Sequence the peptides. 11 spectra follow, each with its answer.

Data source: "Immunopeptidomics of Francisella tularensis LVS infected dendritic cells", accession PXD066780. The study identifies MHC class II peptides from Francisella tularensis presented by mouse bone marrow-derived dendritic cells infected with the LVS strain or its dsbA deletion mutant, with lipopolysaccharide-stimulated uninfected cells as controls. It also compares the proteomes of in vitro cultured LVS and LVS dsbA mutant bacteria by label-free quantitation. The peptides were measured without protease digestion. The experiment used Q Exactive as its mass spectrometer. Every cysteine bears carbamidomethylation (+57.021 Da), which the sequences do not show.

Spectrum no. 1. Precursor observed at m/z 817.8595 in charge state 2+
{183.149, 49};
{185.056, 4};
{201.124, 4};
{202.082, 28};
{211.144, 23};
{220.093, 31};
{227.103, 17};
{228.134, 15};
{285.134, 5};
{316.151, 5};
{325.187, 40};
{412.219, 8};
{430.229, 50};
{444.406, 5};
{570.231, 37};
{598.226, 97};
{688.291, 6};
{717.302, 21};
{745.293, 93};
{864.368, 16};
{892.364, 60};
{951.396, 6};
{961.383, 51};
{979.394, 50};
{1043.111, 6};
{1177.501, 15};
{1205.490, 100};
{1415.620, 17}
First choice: [Gln->pyro-Glu]-QDAYHFFSPEPLNS
Est. probability: 0.90
Modified residues: cyclisation to pyroglutamate on the N-terminus
Theoretical neutral mass: 1633.7049 Da
Peak assignments:
y2	220.093
y4	430.229
b5	598.226
b6	745.293
b7	892.364
b8	979.394
b10	1205.490
b12	1415.620
y2-18	202.082
y3-17	316.151
y4-18	412.219
b8-18	961.383
a5	570.231
a6	717.302
a7	864.368
a8	951.396
a10	1177.501
internal-PL-28	183.149
internal-PL	211.144
internal-PE	227.103
internal-LN	228.134
internal-HF	285.134
internal-PLN	325.187

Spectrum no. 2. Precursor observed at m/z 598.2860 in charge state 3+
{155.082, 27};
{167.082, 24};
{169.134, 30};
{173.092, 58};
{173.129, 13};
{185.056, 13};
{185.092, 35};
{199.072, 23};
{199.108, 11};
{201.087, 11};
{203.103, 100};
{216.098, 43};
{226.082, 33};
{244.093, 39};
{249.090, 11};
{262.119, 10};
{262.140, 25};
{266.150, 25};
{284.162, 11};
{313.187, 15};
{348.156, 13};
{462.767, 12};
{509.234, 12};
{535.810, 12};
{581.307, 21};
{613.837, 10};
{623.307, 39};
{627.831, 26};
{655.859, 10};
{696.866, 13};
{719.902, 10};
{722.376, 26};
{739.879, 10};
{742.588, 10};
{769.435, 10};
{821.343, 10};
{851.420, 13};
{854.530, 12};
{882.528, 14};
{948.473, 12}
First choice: NEPSVFNGPEVTM[Oxidation]LKD
Est. probability: 0.90
Modified residues: oxidation on M13
Theoretical neutral mass: 1791.8349 Da
Peak assignments:
y2	262.140
y5	623.307
y6	722.376
y7	851.420
y8	948.473
b2	244.093
b2-18	226.082
b5-18	509.234
a2	216.098
internal-PSV-18	266.150
internal-PSV	284.162

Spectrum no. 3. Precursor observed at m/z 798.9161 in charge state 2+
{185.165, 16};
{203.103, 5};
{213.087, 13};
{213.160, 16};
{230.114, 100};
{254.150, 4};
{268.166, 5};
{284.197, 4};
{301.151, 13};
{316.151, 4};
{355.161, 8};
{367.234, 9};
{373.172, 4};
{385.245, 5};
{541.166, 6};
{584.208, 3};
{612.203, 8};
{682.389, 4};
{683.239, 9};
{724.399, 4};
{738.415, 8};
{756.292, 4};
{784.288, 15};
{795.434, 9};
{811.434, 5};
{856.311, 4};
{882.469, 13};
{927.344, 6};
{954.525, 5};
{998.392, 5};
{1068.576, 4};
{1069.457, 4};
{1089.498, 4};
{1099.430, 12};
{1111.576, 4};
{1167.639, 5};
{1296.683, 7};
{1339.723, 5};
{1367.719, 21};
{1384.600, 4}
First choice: GDISISGPKVNVEAPN
Est. probability: 0.90
Modified residues: none
Theoretical neutral mass: 1595.8155 Da
Peak assignments:
y2	230.114
y3	301.151
y11	1111.576
b4	373.172
b10	954.525
b11	1068.576
b12	1167.639
b13	1296.683
b14	1367.719
y2-17	213.087
b4-18	355.161
a14	1339.723
internal-DIS	316.151

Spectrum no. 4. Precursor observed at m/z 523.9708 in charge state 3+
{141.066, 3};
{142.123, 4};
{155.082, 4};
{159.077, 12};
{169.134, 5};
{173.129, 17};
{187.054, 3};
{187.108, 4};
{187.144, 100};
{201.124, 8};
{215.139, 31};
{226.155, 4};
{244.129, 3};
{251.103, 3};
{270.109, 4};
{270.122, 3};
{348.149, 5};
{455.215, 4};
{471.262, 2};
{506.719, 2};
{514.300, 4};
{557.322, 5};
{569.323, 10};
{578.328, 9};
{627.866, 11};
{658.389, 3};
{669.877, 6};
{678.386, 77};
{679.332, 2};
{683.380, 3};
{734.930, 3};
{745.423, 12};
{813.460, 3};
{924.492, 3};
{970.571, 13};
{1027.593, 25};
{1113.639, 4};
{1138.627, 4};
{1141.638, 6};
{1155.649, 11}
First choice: TITVQGPKSSRSLPV
Est. probability: 0.99
Modified residues: none
Theoretical neutral mass: 1568.8886 Da
Peak assignments:
y6	658.389
y7	745.423
y9	970.571
y10	1027.593
y10^2	514.300
y12^2	627.866
y14^2	734.930
b2	215.139
b11	1155.649
b11^2	578.328
b13^2	678.386
b11-17	1138.627
b11-18^2	569.323
b13-17^2	669.877
a2	187.144
internal-GP	155.082
internal-TV-28	173.129
internal-TV	201.124
internal-PK	226.155

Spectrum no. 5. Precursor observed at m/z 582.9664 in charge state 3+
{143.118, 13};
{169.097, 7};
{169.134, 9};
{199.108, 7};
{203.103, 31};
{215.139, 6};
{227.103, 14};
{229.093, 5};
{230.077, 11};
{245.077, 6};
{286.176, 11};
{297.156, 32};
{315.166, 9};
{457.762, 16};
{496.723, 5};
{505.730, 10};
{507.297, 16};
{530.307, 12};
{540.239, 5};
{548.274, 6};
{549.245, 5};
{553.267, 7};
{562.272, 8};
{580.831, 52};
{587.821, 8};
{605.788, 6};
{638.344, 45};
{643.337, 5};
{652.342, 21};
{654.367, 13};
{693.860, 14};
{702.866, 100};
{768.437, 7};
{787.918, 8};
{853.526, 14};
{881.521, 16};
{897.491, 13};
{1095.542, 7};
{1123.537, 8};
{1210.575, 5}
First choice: GDGIEDFVSGVPRAART
Est. probability: 0.90
Modified residues: none
Theoretical neutral mass: 1745.8697 Da
Peak assignments:
y9^2	457.762
y10^2	507.297
y11^2	580.831
y12^2	638.344
y13^2	702.866
y15^2	787.918
b3	230.077
y6-17	654.367
y9-17	897.491
y13-18^2	693.860
internal-ED	245.077

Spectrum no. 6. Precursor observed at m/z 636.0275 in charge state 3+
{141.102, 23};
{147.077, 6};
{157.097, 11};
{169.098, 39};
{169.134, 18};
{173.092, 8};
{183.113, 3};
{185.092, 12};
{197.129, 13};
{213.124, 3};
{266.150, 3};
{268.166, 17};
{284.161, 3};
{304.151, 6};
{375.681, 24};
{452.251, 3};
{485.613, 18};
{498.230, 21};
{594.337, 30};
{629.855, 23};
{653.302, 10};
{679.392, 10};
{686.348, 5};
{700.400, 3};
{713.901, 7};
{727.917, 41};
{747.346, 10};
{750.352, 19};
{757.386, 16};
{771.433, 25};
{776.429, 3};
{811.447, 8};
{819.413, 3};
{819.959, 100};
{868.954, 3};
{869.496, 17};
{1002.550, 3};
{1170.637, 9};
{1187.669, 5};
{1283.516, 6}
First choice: APVPSPVAPAPVPSRRNPP
Est. probability: 0.90
Modified residues: none
Theoretical neutral mass: 1905.0585 Da
Peak assignments:
y2	213.124
y11	1187.669
y11^2	594.337
y12^2	629.855
y13^2	679.392
y14^2	727.917
y15^2	771.433
y16^2	819.959
y17^2	869.496
b2	169.098
b3	268.166
b5	452.251
y9-17	1002.550
y11-17	1170.637
y16-17^2	811.447
a2	141.102
internal-PS-28	157.097
internal-PV-28	169.134
internal-PS	185.092
internal-PV	197.129
internal-PAP	266.150
internal-VPS	284.161

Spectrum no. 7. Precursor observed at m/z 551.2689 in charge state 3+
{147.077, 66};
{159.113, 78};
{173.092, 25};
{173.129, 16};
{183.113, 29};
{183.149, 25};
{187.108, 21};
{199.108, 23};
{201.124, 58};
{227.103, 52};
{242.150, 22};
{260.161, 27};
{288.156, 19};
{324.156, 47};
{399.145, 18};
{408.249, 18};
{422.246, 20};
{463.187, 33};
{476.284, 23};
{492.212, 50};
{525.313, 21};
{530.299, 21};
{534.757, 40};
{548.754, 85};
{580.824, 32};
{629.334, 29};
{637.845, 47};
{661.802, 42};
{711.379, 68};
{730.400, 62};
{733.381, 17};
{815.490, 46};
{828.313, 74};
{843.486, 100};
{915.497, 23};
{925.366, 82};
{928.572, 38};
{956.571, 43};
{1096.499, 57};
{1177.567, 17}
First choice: TCHVYHQGLPEPLT
Est. probability: 0.90
Modified residues: only the fixed ones
Theoretical neutral mass: 1650.7824 Da
Peak assignments:
b3	399.145
b8^2	492.212
b9	1096.499
b9^2	548.754
b11^2	661.802

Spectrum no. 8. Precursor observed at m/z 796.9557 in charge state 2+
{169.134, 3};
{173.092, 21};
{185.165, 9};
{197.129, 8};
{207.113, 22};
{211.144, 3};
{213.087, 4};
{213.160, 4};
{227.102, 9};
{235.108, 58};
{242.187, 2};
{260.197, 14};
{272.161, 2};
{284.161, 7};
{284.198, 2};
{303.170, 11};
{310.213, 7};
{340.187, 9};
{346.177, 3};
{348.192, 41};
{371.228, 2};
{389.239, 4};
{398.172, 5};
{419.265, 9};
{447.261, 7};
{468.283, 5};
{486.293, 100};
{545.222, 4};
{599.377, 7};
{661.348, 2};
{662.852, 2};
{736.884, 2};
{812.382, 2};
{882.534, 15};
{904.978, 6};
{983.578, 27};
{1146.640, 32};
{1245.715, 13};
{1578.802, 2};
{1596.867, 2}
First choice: YALVYTSPVIPELK
Est. probability: 0.90
Modified residues: none
Theoretical neutral mass: 1591.8861 Da
Peak assignments:
y2	260.197
y3	389.239
y4	486.293
y5	599.377
y8	882.534
y9	983.578
y10	1146.640
y11	1245.715
b2	235.108
b3	348.192
b4	447.261
y2-18	242.187
y3-18	371.228
y4-18	468.283
a2	207.113
a4	419.265
internal-PV-28	169.134
internal-LV-28	185.165
internal-PV	197.129
internal-IP	211.144
internal-LV	213.160
internal-PE	227.102
internal-SPV	284.161
internal-ALV	284.198
internal-PVI	310.213
internal-IPE	340.187

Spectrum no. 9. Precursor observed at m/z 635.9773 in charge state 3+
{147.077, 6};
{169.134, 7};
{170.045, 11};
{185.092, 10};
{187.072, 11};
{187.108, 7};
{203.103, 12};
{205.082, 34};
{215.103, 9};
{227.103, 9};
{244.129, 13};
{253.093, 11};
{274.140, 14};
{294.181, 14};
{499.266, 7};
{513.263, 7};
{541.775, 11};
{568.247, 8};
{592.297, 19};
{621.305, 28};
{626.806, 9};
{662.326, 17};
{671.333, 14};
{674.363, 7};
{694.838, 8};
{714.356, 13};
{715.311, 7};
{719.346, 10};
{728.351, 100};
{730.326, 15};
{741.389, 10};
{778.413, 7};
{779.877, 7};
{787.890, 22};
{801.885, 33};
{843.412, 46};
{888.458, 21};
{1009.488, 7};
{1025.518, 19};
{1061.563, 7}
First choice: VDERQLFHGTSANFVDA
Est. probability: 0.99
Modified residues: none
Theoretical neutral mass: 1904.9017 Da
Peak assignments:
y2	205.082
b2	215.103
b6	741.389
b7	888.458
b8	1025.518
b8^2	513.263
b9^2	541.775
b10^2	592.297
b12^2	671.333
b13^2	728.351
b14^2	801.885
y2-18	187.072
y13-18^2	694.838
b11-18^2	626.806
b12-18^2	662.326
b13-18^2	719.346
a2	187.108

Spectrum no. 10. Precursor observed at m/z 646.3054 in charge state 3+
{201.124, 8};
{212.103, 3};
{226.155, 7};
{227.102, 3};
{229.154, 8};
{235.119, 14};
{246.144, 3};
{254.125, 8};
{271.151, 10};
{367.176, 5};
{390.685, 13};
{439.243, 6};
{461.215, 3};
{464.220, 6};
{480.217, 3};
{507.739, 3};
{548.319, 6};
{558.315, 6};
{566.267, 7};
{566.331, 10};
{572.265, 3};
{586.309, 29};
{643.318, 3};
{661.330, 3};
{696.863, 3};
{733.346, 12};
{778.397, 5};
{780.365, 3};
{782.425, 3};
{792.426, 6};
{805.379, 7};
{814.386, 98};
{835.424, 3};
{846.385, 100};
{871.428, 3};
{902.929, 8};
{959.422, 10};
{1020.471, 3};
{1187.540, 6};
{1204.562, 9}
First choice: NRPAFM[Oxidation]PSEGRMVSDIN
Est. probability: 0.90
Modified residues: oxidation on M6
Theoretical neutral mass: 1935.8931 Da
Peak assignments:
y2	246.144
y9	1020.471
y11	1204.562
b2	271.151
b4	439.243
b5	586.309
b6	733.346
b6^2	367.176
b15^2	846.385
b16^2	902.929
y11-17	1187.540
b2-17	254.125
b14-17^2	780.365
a5	558.315

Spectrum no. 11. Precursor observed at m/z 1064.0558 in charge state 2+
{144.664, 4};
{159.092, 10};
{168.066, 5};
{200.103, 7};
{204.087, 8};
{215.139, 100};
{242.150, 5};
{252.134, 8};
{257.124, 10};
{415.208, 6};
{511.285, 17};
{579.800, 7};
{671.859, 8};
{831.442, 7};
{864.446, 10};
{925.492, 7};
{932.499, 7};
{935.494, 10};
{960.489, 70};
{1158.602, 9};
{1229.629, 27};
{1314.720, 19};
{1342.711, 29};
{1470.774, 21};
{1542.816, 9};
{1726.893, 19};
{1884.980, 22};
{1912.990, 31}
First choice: IARQNFTEPTAIQAQGWPV
Est. probability: 0.90
Modified residues: none
Theoretical neutral mass: 2126.0909 Da
Peak assignments:
y2	215.139
b7	831.442
b8	960.489
b10	1158.602
b10^2	579.800
b11	1229.629
b12	1342.711
b12^2	671.859
b13	1470.774
b16	1726.893
b17	1912.990
a8	932.499
a12	1314.720
a17	1884.980
internal-QA	200.103
internal-IQ	242.150
internal-AQG	257.124
internal-PTAIQ	511.285
W immonium	159.092